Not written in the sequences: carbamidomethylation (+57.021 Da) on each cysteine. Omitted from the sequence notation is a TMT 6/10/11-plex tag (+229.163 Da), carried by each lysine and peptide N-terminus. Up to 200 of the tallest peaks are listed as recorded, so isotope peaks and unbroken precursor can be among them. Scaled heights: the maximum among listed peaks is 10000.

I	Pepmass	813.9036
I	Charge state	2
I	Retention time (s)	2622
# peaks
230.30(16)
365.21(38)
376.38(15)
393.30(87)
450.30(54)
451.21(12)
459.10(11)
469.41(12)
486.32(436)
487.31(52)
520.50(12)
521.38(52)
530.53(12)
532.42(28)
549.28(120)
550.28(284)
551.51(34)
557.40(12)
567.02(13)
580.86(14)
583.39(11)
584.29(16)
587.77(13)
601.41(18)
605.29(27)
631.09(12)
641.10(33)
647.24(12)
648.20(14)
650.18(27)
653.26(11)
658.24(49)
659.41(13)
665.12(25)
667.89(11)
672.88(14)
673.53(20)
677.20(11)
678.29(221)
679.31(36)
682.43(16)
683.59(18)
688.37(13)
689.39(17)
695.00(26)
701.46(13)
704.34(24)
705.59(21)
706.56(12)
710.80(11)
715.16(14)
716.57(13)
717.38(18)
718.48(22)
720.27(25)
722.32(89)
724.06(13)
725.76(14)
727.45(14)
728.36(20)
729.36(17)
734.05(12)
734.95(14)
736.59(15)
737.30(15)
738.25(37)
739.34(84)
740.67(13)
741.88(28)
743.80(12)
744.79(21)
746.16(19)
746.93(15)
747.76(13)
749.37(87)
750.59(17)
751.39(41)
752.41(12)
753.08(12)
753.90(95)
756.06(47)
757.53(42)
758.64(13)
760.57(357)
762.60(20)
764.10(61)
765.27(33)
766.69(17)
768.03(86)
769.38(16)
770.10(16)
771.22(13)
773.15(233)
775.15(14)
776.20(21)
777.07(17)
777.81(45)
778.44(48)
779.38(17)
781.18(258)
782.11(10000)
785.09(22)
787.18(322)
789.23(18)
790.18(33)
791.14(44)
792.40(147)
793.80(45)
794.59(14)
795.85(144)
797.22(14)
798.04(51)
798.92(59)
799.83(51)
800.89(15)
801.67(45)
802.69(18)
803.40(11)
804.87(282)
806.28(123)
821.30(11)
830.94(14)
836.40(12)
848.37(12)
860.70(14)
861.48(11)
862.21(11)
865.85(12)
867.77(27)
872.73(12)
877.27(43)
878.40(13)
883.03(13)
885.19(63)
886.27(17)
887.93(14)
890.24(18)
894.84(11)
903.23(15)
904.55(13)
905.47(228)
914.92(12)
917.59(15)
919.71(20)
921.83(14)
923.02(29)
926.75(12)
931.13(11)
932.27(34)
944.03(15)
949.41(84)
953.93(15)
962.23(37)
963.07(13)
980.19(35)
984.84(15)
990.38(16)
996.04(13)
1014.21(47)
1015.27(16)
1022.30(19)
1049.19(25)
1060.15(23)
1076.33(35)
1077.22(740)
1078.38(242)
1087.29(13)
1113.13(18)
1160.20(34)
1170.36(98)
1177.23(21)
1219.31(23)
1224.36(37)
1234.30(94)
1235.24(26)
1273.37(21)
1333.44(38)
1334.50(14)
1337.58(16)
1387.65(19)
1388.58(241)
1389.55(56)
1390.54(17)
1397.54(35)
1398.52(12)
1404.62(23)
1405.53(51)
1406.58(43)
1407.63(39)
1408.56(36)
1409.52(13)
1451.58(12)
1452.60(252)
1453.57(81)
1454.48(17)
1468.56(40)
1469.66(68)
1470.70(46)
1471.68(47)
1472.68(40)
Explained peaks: 550.28 [y4], 678.29 [b4], 905.47 [b6 +QV], 1452.60 [b11], 804.87 [precursor-H2O 2+], 679.31 [b4 iso1], 1453.57 [b11 iso1]
Match: YGVEQVGDM[Oxidation]IDR
Confidence: very likely, 90%
Modifications: oxidation on M9
Theoretical neutral mass: 1625.7922 Da
Precursor mass error: +0.3 ppm
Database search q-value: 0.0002
Measured neutral mass: 1625.793 Da

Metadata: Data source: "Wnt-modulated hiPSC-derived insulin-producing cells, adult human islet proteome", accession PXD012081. The sample was obtained from Homo sapiens. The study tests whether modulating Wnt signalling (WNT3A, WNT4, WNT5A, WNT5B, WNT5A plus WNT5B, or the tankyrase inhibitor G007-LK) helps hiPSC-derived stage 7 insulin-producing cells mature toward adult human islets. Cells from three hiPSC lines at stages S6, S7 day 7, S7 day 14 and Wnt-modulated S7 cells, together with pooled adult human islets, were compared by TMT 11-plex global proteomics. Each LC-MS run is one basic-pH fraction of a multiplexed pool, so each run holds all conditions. Sample details: run type: fraction series; material: hiPSC-derived pancreatic endocrine cells and adult pancreatic islets (mixed in TMT pool); extract: basic pH reversed-phase peptide fraction. Peptides were produced with trypsin as the protease. For these measurements the instrument was Orbitrap Fusion and fragmentation was done by CID. Fragment tolerance: 0.5 m/z.